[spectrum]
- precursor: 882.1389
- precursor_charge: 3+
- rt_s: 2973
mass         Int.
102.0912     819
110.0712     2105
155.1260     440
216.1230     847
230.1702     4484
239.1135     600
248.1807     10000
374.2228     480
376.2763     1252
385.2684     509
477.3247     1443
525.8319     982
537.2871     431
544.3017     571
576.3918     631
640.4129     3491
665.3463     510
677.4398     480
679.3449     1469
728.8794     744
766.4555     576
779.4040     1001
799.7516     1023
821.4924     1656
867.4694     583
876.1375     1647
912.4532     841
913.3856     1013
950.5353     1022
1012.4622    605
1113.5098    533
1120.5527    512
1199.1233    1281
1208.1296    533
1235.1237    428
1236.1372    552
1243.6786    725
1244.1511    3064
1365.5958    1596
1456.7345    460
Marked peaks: 376.28 -> y1 +K[TMT6plex]; 477.32 -> y2 +T; 576.39 -> y3 +V; 677.44 -> y4 +T; 821.49 -> y6 +GS; 950.54 -> y7 +E; 544.30 -> y8++ +H; 679.34 -> b8++; 728.88 -> b9++ +V; 779.40 -> b10++ +T; 912.45 -> b12++ +HE; 374.22 -> y5-NH3++; 876.14 -> precursor-H2O+++; 110.07 -> imm(H); 230.17 -> intact tag
Proposed peptides:
#1 [TMT6plex]-SK[TMT6plex]GSYSC[Carbamidomethyl]EVTHEGSTVTK[TMT6plex] (probable, 90%)
Formula: C104[13C]12H189N26[15N]3O38S; Calculated monoisotopic mass: 2643.3783 Da; Error: +6.3 ppm; Bonds covered: 9 of 17; Observed mass: 2643.395 Da

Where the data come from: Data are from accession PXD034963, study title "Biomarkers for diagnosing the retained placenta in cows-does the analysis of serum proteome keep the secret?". The sample was obtained from Bos taurus. The study asked whether the serum proteome of dairy cows reveals biomarkers of retained placenta. Serum collected 12-24 h after calving from 9 cows with retained placenta and 6 with physiologic puerperium was compared by TMT-labelled LC-MS/MS, with each run holding five samples plus a pooled internal standard. Experimental condition: material: serum; time: 12-24 h after calving; mixed groups: retained placenta and physiologic puerperium samples plus pooled internal standard. The protein sample was treated with trypsin for digestion. Instrument used: Q Exactive.